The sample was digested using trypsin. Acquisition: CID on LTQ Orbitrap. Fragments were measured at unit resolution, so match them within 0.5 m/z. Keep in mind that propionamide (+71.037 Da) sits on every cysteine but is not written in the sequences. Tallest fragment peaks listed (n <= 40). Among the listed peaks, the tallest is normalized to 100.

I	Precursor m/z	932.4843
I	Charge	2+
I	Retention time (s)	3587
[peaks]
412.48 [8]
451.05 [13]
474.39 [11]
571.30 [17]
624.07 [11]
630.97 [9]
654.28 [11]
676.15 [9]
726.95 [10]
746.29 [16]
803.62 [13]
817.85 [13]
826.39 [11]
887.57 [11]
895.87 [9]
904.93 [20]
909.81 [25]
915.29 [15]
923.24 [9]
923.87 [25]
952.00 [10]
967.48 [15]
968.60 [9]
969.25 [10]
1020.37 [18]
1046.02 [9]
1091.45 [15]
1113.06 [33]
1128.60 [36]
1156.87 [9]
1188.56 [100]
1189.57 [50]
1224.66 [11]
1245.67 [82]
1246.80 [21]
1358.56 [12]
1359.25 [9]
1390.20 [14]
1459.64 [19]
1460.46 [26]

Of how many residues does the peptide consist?
Residue count: 17.

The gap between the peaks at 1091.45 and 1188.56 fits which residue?
Gap: 97.11 | Match: proline (P) | Residue mass: 97.05

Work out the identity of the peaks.
y4+	474.39
y9+	1020.37
y10+ +A	1091.45
y11+ +P	1188.56
y12+ +G	1245.67
y13+ +L	1358.56
y14+ +T	1459.64
b6+	676.15
y8-H2O+	915.29
b8-H2O+	826.39
parent-H2O++	923.24
y11+ M+1	1189.57
y12+ M+1	1246.80

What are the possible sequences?
MVCTLGPASDSKEILTK [99%]

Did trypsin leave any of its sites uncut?
The missed-cleavage count is 1, with no cut after K12.

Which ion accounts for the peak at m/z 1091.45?
You are looking at y10+ at m/z 1091.45, which corresponds to the last 10 residues (ASDSKEILTK), charge 1+.

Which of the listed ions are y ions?
y4, y9, y10, y11, y12, y13 and y14.